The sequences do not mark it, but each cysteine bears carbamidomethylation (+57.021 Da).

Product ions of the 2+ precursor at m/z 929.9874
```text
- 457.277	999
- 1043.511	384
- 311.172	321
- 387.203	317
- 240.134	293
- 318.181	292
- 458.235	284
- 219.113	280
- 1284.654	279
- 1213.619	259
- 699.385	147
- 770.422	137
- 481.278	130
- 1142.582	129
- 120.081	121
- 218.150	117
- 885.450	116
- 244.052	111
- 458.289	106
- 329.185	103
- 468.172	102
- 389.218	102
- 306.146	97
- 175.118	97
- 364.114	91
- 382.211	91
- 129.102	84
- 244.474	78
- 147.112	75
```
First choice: FAVASVAAVSADAGGGAPAAAK
Confidence: very high
Next best: -
Modified residues: none
Theoretical neutral mass: 1857.9585 Da
Precursor error: +1.0 ppm
Share of listed intensity explained: 77%
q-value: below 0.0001
Residues whose order the peaks leave open: F1-A2, S5-V6, S10-A11, G14-A17, P18-A20
Annotation:
immonium F	120.081
y1-H2O	129.102
y1	147.112
y2	218.150
b2	219.113
APA internal	240.134
APAA internal	311.172
b3	318.181
b4	389.218
y5	457.277
b5-H2O	458.235
y9	699.385
y10	770.422
y11	885.450
y13	1043.511
y14	1142.582
y15	1213.619
y16	1284.654

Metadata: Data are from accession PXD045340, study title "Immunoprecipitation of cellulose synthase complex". The analysed material came from Arabidopsis thaliana. The sample: material: seedlings; genotype: expressing LTi6b-GFP; treatment: control bait LTi6b-GFP; time: 10 days old; extract: GFP-Trap immunoprecipitation, on-bead trypsin digest. Protease: trypsin. The mass spectrometer used was Q Exactive, with HCD as the fragmentation method.